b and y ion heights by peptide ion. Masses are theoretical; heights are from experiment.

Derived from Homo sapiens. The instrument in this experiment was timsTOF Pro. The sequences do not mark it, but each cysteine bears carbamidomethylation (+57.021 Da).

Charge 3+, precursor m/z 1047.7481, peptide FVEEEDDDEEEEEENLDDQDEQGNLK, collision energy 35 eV
260.197 [65] "y2"
374.240 [23] "y3"
376.187 [58] "b3"
431.261 [56] "y4"
505.229 [58] "b4"
523.741 [69] "y9 2+"
559.320 [50] "y5"
634.272 [34] "b5"
637.797 [100] "y11 2+"
688.362 [26] "y6"
694.818 [78] "y12 2+"
749.299 [37] "b6"
803.389 [35] "y7"
864.326 [42] "b7"
888.382 [62] "y15 2+"
931.448 [71] "y8"
952.903 [69] "y16 2+"
979.353 [14] "b8"
1017.425 [40] "y17 2+"
1046.475 [16] "y9"
1108.395 [27] "b9"
1161.502 [51] "y10"
1237.438 [21] "b10"
1274.586 [42] "y11"
1366.480 [23] "b11"
1448.050 [53] "y24 2+"
1624.566 [7] "b13"

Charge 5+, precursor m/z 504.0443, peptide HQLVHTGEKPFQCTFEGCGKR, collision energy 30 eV
266.125 [45] "b2"
308.172 [70] "b5 2+"
360.235 [39] "y3"
379.209 [100] "b3"
478.277 [47] "b4"
520.266 [68] "y4"
564.301 [53] "b10 2+"
577.287 [70] "y5"
615.336 [46] "b5"
706.330 [33] "y6"
773.405 [38] "b7"
853.398 [57] "y7"
954.446 [52] "y8"
1114.477 [51] "y9"

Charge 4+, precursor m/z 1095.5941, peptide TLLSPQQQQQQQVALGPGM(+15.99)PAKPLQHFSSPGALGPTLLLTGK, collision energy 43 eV
215.139 [71] "b2"
305.182 [50] "y3"
328.223 [34] "b3"
415.255 [83] "b4"
512.308 [46] "b5"
640.366 [39] "b6"
768.425 [38] "b7"
779.946 [100] "y16 2+"
899.556 [9] "y9"
1012.640 [76] "y10"
1152.601 [52] "b10"
1165.665 [47] "y23 2+"
1237.751 [36] "y13"
1239.183 [66] "y24 2+"
1316.220 [68] "y26 2+"
1324.783 [21] "y14"
1401.273 [50] "y28 2+"
1408.718 [51] "b12"
1436.791 [85] "y29 2+"
1691.907 [19] "b15"

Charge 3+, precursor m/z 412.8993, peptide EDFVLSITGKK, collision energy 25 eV
433.277 [94] "y4"
491.214 [26] "b4"
546.361 [100] "y5"
633.393 [50] "y6"
746.477 [50] "y7"
845.545 [74] "y8"

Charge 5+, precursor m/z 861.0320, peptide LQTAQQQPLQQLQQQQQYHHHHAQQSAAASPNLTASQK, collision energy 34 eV
343.198 [27] "b3"
429.738 [46] "y8 2+"
433.241 [34] "y4"
473.254 [100] "y9 2+"
508.772 [17] "y10 2+"
534.288 [58] "y5"
542.293 [25] "b5"
647.372 [36] "y6"
761.415 [34] "y7"
798.410 [17] "b7"
858.468 [21] "y8"
923.961 [17] "y18 2+"
945.500 [24] "y9"
1016.537 [21] "y10"
1136.606 [14] "b10"

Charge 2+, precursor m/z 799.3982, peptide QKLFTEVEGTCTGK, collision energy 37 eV
305.182 [26] "y3"
370.245 [90] "b3"
465.213 [100] "y4"
517.313 [71] "b4"
623.282 [67] "y6"
747.404 [74] "b6"
752.324 [18] "y7"
846.472 [62] "b7"
851.393 [56] "y8"
975.515 [38] "b8"
980.435 [76] "y9"
1081.483 [60] "y10"
1228.551 [44] "y11"
1341.635 [38] "y12"

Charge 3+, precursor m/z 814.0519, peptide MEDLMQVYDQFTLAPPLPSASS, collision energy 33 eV
376.117 [100] "b3"
448.204 [50] "y5"
489.201 [68] "b4"
755.393 [60] "y8"
826.430 [63] "y9"
1040.562 [66] "y11"

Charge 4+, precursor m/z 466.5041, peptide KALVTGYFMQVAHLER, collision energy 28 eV
304.162 [34] "y2"
313.174 [100] "y5 2+"
313.223 [30] "b3"
362.709 [52] "y6 2+"
412.292 [33] "b4"
417.246 [57] "y3"
426.738 [51] "y7 2+"
492.258 [73] "y8 2+"
513.340 [48] "b5"
554.305 [7] "y4"
570.361 [39] "b6"
625.342 [58] "y5"
724.410 [33] "y6"
733.424 [31] "b7"
780.424 [25] "b14 2+"
852.469 [54] "y7"
880.493 [27] "b8"
983.509 [23] "y8"
1011.533 [51] "b9"